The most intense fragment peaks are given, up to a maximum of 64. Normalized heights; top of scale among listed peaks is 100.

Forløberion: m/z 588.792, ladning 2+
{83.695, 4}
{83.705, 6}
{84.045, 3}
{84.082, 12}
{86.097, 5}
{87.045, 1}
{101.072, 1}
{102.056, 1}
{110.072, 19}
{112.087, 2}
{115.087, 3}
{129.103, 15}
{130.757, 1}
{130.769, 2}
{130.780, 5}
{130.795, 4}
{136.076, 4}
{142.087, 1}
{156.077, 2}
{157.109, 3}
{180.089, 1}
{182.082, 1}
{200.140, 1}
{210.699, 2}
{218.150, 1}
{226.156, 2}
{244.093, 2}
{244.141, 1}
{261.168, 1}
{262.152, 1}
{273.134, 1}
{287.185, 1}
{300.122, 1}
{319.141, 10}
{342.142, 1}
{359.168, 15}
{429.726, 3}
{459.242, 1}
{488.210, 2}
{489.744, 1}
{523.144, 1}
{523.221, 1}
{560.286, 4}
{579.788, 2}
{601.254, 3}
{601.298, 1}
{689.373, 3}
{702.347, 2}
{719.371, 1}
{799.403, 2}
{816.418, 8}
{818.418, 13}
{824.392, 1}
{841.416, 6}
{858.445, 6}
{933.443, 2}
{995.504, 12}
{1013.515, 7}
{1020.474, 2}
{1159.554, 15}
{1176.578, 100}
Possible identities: {"RSDELTRHY": 0.99}
PTMs: none
Formula: C49H77N17O17
Calculated monoisotopic mass: 1175.5683 Da
Intensity explained: 65%
Bond coverage: 8 of 8
Precursor neutral mass: 1175.569 Da
Order taken from the database: none
Interpreted peaks:
Imm-E-H2O	84.045
Imm-L/I	86.097
Imm-E	102.056
Imm-H	110.072
Imm-R-NH3	112.087
Imm-Y	136.076
y1	182.082
b2	244.141
y2	319.141
b3-NH3	342.142
b3	359.168
b7 2+	429.726
b4	488.210
b8-NH3 2+	489.744
parent-H2O 2+	579.788
b5	601.298
y5	689.373
b6	702.347
y6	818.418
b7-NH3	841.416
b7	858.445
y7	933.443
b8	995.504
y8	1020.474
parent	1176.578

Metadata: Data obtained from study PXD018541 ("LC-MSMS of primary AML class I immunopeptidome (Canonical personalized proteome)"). The sample was prepared from Homo sapiens. About 98 million thawed leukemic blasts were snap-frozen. MHC class I peptides were immunopurified and analysed by label-free LC-MS/MS on a Q Exactive HF, mostly in two technical replicates per sample. Which protease was used? None; the peptides were measured undigested. Spectrometer: Q Exactive HF.